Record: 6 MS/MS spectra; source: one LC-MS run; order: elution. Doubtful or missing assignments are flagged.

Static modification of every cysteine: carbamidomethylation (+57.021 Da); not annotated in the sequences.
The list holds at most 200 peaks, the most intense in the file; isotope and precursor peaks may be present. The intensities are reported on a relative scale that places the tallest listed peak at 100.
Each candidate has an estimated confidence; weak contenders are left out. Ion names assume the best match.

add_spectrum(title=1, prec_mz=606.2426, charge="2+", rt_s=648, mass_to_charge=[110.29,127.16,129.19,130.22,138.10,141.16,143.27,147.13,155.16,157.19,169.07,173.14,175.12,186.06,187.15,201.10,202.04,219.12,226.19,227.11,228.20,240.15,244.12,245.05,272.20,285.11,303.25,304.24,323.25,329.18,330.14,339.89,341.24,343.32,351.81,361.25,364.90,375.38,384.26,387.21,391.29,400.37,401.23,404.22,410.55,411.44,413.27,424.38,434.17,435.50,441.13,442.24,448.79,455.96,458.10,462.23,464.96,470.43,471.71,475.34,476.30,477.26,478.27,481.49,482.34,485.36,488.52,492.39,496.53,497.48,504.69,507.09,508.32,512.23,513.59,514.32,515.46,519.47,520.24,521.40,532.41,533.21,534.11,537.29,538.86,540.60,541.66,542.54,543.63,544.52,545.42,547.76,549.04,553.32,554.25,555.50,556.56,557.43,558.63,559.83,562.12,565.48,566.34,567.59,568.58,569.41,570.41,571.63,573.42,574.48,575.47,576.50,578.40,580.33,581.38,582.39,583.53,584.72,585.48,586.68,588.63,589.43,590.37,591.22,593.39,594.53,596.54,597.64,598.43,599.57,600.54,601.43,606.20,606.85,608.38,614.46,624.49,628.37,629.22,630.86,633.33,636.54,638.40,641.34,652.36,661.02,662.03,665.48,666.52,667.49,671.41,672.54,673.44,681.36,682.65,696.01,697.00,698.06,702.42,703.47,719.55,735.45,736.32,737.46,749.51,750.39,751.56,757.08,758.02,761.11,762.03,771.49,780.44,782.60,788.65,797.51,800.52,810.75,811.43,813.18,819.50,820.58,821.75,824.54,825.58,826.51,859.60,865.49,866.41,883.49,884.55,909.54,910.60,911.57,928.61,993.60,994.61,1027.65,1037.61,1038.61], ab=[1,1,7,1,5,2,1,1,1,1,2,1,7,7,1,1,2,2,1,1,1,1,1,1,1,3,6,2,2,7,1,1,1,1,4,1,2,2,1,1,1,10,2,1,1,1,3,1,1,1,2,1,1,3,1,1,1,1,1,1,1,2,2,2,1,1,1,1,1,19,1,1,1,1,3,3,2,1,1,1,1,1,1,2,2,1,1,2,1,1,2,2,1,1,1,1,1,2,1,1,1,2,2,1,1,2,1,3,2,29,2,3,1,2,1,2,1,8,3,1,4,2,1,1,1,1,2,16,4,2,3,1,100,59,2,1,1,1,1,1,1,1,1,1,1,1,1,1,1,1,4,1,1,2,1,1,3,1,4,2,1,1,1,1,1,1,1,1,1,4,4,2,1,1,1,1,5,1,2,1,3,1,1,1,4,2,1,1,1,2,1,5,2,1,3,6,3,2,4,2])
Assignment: no confident match

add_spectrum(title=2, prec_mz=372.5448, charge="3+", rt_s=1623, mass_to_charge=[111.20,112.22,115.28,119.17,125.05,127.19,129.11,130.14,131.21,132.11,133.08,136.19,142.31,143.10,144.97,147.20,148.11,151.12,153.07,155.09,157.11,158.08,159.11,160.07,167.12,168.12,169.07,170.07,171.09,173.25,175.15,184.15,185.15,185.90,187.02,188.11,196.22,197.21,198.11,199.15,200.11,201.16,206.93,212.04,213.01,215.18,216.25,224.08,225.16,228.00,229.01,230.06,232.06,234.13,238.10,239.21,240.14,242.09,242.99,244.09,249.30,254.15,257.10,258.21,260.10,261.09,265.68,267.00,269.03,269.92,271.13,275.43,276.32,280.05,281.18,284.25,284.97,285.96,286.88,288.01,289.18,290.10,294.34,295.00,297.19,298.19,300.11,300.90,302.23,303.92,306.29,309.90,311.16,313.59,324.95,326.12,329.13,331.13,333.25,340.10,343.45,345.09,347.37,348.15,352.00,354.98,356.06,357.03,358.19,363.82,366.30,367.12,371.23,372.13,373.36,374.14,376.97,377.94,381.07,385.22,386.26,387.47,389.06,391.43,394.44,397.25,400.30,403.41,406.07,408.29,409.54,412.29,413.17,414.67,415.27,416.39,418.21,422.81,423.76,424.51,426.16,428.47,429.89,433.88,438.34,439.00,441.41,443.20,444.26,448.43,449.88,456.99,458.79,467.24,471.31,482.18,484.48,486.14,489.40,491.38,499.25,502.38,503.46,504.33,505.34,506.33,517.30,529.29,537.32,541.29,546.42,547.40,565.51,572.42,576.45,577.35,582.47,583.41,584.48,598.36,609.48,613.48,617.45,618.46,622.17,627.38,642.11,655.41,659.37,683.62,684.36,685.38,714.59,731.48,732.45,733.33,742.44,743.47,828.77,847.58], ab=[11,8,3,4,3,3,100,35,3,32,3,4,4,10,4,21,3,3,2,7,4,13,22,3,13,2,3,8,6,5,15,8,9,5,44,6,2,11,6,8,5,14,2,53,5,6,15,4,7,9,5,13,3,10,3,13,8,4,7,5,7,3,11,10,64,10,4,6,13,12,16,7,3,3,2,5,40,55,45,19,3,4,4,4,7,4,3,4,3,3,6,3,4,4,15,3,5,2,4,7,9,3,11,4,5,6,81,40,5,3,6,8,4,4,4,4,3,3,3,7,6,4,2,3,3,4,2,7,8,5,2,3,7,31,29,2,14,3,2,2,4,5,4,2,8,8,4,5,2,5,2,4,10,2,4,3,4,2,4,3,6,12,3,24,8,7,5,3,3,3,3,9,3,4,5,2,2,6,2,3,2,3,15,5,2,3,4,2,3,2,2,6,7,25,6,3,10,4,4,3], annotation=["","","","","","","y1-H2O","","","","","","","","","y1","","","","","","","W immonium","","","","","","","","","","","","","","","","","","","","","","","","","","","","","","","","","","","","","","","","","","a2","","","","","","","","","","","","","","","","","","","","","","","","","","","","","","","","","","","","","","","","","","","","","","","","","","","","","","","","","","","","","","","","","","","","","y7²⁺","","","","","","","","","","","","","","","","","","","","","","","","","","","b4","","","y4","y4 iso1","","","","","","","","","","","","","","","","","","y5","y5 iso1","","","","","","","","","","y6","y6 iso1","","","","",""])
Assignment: TWPNITQKK (95%)
Molecular formula: C51H82N14O14 | Calculated mass: 1114.6135 Da | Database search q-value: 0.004

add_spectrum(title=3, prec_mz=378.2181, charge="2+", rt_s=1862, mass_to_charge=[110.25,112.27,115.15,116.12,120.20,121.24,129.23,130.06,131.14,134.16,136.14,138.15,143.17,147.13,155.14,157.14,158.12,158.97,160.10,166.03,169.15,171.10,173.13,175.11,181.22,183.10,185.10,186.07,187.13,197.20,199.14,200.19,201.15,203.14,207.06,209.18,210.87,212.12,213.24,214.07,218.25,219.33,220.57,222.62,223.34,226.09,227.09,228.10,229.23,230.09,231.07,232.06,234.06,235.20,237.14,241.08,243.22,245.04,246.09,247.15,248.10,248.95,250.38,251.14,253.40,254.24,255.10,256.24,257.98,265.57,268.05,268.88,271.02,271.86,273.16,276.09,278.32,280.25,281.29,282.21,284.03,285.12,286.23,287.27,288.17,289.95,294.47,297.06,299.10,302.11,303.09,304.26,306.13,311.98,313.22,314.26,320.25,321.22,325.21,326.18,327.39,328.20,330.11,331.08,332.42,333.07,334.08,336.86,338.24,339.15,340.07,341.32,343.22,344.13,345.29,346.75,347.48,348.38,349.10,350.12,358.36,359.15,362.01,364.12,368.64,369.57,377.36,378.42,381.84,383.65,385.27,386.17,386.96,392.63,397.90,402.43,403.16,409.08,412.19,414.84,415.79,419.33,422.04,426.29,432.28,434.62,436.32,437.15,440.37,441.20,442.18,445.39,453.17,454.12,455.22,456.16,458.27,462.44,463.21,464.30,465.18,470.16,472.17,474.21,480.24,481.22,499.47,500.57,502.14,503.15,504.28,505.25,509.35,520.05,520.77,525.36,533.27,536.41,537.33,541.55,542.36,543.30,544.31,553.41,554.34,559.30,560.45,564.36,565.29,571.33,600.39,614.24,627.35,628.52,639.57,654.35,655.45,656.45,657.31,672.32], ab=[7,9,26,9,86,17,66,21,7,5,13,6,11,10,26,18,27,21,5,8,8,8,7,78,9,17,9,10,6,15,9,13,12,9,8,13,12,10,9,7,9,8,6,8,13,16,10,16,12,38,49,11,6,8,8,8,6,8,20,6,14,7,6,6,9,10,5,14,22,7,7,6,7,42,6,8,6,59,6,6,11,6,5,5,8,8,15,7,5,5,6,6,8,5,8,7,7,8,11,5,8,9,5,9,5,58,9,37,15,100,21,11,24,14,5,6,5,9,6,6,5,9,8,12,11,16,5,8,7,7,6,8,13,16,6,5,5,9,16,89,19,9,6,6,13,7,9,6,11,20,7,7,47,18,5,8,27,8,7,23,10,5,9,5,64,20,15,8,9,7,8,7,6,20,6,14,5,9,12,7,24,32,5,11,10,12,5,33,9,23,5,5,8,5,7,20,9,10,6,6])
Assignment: unassigned

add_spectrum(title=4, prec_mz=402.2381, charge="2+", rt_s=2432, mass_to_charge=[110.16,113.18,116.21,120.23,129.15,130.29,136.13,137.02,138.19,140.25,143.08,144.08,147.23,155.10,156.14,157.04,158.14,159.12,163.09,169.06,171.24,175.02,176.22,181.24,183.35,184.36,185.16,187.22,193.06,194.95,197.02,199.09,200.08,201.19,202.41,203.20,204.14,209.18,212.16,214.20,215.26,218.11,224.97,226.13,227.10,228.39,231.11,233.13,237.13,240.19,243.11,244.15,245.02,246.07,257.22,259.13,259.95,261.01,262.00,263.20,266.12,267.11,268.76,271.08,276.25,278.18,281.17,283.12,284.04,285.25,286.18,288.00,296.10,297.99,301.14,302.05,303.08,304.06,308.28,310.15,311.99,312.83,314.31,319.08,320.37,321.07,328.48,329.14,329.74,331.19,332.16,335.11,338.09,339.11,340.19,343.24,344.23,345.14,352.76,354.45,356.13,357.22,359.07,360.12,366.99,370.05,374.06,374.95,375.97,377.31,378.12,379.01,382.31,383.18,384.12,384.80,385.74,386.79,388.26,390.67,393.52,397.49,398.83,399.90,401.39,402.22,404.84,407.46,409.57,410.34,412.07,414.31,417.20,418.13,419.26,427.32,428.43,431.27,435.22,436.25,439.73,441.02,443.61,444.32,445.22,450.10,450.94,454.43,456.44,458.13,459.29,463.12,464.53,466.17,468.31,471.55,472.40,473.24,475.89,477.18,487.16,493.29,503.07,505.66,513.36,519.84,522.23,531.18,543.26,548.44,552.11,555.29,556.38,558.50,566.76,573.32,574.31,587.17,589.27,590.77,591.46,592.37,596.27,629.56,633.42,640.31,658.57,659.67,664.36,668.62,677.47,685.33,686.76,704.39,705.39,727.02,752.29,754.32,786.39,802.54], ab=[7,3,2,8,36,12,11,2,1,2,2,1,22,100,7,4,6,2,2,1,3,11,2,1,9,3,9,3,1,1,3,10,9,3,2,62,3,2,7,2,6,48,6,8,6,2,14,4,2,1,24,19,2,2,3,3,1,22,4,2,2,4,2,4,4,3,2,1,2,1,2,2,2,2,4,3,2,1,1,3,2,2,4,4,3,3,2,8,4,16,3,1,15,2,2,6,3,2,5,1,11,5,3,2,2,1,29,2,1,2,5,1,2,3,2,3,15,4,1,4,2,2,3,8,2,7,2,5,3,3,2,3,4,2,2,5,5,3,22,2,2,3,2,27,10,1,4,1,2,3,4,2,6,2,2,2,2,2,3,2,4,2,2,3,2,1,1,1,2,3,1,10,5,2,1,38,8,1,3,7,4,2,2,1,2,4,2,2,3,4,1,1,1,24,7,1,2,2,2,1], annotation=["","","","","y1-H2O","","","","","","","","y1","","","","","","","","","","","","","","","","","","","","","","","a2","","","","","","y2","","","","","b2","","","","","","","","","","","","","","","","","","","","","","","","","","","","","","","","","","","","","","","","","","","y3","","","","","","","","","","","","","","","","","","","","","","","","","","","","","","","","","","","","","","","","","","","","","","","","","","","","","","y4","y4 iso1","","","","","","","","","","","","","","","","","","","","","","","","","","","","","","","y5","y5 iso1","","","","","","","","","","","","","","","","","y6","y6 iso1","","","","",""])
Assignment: VMELIAK (98%)
Molecular formula: C36H66N8O10S | Calculated mass: 802.4623 Da | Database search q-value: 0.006

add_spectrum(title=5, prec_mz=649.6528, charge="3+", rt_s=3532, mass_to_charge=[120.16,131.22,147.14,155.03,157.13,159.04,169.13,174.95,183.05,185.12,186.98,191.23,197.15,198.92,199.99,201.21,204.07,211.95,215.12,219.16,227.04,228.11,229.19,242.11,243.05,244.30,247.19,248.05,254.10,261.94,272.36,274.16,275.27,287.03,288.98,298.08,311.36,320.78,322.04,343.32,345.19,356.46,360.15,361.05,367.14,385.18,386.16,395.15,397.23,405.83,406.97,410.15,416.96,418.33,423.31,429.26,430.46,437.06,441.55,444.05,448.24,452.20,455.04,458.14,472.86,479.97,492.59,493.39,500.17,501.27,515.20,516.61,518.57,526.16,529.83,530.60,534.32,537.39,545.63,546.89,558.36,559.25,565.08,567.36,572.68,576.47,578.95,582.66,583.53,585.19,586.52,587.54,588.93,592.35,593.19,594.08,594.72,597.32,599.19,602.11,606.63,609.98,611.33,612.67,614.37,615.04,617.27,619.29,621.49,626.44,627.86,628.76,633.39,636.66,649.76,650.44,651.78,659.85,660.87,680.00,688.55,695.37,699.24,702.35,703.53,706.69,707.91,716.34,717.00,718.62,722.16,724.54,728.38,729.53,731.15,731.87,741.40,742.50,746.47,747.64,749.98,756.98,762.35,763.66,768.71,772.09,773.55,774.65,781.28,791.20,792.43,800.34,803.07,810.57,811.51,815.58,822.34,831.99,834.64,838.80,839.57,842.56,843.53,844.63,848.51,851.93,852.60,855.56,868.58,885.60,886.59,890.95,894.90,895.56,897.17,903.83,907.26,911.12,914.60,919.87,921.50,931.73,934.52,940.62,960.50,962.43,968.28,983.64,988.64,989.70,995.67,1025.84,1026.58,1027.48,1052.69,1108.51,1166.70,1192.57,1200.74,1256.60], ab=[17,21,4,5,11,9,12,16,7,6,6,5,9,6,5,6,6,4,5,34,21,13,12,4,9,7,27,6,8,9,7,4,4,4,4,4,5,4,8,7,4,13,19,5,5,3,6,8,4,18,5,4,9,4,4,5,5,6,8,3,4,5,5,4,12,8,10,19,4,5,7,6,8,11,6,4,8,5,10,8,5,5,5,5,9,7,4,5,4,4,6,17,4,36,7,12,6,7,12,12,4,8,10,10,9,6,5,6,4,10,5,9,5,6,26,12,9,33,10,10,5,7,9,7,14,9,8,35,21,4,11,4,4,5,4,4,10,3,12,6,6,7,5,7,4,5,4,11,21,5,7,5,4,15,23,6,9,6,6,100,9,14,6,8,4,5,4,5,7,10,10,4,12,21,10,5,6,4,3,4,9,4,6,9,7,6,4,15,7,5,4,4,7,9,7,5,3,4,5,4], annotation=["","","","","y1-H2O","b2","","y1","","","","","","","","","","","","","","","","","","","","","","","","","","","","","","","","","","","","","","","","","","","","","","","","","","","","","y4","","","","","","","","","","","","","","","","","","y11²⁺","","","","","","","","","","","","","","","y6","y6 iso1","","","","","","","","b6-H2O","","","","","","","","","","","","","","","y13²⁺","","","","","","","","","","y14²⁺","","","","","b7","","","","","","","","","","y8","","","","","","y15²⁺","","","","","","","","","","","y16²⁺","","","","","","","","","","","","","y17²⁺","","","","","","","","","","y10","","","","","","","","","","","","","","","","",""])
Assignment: SAIDELVERGDGIGSGESR (99%)
Molecular formula: C78H131N25O33 | Calculated mass: 1945.9341 Da | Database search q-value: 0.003

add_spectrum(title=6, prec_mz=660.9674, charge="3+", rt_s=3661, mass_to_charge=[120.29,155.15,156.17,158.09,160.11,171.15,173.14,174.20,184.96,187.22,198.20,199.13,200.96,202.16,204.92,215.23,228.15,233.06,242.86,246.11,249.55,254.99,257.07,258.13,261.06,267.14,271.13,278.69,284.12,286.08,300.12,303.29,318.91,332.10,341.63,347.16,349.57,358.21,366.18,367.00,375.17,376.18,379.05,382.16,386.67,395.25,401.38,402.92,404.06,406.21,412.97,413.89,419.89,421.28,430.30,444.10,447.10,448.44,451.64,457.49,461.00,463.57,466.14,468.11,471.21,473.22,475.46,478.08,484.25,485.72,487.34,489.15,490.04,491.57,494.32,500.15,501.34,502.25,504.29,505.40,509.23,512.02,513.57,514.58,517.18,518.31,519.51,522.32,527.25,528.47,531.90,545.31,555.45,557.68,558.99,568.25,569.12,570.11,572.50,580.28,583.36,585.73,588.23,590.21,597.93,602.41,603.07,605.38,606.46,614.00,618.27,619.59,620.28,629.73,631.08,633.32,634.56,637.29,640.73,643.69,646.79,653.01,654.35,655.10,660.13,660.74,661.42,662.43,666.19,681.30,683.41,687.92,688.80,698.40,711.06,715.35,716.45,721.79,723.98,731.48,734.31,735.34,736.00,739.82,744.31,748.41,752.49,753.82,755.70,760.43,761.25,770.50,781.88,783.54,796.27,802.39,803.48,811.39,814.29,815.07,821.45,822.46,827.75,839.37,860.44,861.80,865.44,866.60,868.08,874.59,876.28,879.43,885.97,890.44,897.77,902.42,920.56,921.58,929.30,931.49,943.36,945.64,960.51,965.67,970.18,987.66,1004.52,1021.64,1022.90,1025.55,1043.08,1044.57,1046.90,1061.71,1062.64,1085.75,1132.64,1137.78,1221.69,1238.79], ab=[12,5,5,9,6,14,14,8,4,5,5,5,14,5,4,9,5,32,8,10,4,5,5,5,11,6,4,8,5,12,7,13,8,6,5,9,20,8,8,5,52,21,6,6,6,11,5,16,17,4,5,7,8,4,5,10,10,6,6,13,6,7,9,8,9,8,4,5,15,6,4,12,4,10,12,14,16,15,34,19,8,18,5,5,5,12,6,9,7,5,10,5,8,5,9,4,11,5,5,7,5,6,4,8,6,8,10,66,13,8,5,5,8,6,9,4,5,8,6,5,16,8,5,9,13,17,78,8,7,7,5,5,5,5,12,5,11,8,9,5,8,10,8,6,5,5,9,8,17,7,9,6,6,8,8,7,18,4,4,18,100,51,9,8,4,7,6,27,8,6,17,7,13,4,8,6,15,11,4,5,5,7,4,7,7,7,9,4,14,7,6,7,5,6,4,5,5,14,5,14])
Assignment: unidentified

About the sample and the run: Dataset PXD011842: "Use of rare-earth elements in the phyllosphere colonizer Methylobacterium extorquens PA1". organism=Methylorubrum extorquens PA1. Recorded for this sample: strain: PA1; material: bacterial cells. Protease for the digest: trypsin. Instrument and fragmentation method: Orbitrap Fusion, HCD. Expect fragment mass errors of up to 0.5 m/z.